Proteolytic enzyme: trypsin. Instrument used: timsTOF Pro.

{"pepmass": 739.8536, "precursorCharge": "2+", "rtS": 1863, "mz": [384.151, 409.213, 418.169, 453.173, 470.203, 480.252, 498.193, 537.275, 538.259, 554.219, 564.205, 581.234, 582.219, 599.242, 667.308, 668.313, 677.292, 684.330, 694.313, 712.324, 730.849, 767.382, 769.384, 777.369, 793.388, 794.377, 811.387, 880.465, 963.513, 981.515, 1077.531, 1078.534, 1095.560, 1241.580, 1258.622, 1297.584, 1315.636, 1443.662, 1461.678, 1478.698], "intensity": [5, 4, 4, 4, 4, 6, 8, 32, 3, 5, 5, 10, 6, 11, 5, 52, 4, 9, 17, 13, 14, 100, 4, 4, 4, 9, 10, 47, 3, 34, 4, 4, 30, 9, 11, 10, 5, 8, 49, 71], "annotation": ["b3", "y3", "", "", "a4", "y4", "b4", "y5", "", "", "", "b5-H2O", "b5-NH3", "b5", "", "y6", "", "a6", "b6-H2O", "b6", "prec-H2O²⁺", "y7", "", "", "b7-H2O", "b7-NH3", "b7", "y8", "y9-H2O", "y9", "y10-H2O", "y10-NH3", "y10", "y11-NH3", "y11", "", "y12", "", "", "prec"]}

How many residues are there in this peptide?
Residue count: 13.

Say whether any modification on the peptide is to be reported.
Nope.

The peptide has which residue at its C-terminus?
Arginine, i.e. R.

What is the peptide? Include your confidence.
YGYNTIVMGASFR
Probability: 0.99

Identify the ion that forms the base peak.
That's y7 at m/z 767.382, in other words the last 7 residues (VMGASFR), charge 1+.

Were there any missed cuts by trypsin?
The peptide contains none.